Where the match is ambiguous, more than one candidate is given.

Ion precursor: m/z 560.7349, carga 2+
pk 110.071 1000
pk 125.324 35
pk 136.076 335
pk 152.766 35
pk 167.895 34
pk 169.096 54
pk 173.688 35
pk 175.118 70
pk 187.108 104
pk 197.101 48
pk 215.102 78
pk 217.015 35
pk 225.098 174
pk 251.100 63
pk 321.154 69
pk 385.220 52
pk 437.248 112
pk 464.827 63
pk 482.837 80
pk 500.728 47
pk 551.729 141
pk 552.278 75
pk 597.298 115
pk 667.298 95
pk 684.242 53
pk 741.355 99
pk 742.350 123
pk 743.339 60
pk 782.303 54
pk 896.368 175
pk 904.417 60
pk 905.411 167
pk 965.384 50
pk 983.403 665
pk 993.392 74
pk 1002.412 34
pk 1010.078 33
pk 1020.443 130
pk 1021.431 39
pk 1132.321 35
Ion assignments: 175.118 [y1] | 437.248 [y3] | 552.278 [y4] | 667.298 [y5] | 896.368 [y7] | 983.403 [y8] | 225.098 [b2] | 321.154 [y2-NH3] | 965.384 [y8-H2O] | 197.101 [a2] | 551.729 [p-H2O^2] | 110.071 [imm. H] | 136.076 [imm. Y]
Putative peptide: HSNDDDVYR (confidence 0.99)
PTMs: none
Formula: C45H65N15O19
Theoretical neutral mass: 1119.4581 Da
Intensity explained: 63%
Bond coverage: 6 of 8
Protein match: Eukaryotic translation initiation factor 4B (EIF4B, P23588)
Species: Homo sapiens
Precursor neutral mass: 1119.455 Da
Order taken from the database: N3-D4, V7-Y8
Likely also present: VDYGSPDHTK (2+), giving 215.102 [b2] | 385.220 [y3] | 597.298 [y5] | 741.355 [y7] | 904.417 [y8]

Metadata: The sample under study is from Homo sapiens. Dissociation method: HCD.